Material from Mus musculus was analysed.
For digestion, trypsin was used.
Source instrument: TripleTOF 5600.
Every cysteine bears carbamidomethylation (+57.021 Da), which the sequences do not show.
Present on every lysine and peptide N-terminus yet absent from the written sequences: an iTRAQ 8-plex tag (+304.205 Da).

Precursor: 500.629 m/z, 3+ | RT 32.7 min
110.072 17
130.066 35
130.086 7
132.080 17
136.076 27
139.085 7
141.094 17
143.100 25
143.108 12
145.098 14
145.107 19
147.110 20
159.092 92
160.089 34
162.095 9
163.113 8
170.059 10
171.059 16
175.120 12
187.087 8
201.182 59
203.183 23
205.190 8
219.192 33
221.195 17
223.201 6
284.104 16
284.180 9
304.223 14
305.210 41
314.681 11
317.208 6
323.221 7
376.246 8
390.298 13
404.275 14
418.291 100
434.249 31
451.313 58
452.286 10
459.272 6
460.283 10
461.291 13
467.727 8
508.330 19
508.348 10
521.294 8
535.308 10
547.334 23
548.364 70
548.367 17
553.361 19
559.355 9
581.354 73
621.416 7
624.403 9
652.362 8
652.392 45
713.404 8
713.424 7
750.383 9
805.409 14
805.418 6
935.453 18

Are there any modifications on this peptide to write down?
Negative.

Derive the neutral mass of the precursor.
Applying (m/z − 1.00728) × 3 yields 1498.865 Da.

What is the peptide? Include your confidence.
LYAWNPK
Estimated probability: 95%
Next best: n/a

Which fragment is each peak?
451.313  y1
548.367  y2
418.291  b1
581.354  b2
652.392  b3
390.298  a1
553.361  a2
624.403  a3
136.076  imm Y
159.092  imm W
305.210  tag ion

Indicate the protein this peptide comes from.
Cytoplasmic aconitate hydratase (Aco1, P28271), residues 633 to 639.

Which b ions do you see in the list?
b1, b2 and b3.

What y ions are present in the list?
y1 and y2.